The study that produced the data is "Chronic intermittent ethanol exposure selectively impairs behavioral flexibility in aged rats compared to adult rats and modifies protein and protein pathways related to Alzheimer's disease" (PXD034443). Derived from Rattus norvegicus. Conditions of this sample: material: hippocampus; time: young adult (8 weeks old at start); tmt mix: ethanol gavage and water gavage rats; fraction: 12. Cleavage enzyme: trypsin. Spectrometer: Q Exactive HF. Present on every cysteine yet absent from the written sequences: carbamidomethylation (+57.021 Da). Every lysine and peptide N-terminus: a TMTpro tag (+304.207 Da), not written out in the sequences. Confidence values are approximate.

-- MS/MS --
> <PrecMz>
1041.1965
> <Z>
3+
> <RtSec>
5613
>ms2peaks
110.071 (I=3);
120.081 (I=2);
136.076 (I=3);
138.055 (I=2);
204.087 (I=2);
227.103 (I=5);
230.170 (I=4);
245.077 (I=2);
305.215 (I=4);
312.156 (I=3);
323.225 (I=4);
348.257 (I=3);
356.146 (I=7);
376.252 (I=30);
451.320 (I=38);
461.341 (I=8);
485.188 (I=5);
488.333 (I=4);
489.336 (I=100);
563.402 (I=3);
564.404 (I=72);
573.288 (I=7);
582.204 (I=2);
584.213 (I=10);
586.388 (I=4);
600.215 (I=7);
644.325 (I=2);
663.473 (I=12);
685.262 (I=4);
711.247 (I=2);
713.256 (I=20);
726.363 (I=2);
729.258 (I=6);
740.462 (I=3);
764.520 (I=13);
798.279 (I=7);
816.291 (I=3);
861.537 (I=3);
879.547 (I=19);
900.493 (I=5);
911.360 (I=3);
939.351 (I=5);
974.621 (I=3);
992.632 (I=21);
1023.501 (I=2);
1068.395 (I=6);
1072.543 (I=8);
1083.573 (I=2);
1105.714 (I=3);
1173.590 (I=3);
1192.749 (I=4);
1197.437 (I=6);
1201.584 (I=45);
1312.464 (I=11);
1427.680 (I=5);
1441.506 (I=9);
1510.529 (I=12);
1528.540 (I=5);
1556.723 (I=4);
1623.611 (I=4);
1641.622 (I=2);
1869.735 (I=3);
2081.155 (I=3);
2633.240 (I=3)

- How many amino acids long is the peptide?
  Its length is 23 residues.

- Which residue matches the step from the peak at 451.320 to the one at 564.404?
  The observed gap, 113.084, agrees with the residue mass of leucine or isoleucine (L/I), 113.084.

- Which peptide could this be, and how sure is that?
  - AIPPGCGDEPEEEDESILDTVIK 0.99

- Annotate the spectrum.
  m/z 489.336: b2
m/z 564.404: y2
m/z 1201.584: b9
m/z 451.320: y1
m/z 376.252: b1
m/z 992.632: y6
m/z 879.547: y5
m/z 764.520: y4
m/z 663.473: y3
m/z 584.213: internal-PPGCGD
m/z 461.341: a2
m/z 1072.543: b8
m/z 600.215: internal-PEEED
m/z 356.146: internal-EPE
m/z 729.258: internal-PEEEDE
m/z 485.188: internal-EPEE
m/z 1427.680: b11
m/z 900.493: b6
m/z 227.103: internal-EP
m/z 305.215: cleaved tag
m/z 1556.723: b12
m/z 1192.749: y8
m/z 586.388: b3
m/z 861.537: y5-H2O
m/z 1105.714: y7
m/z 974.621: y6-H2O
m/z 348.257: a1
m/z 2633.240: y21
m/z 1173.590: a9
m/z 740.462: b5
m/z 245.077: internal-DE

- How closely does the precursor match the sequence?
  Computed m/z 1041.1963, giving +0.2 ppm error.

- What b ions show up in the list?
  b1, b2, b3, b5, b6, b8, b9, b11 and b12.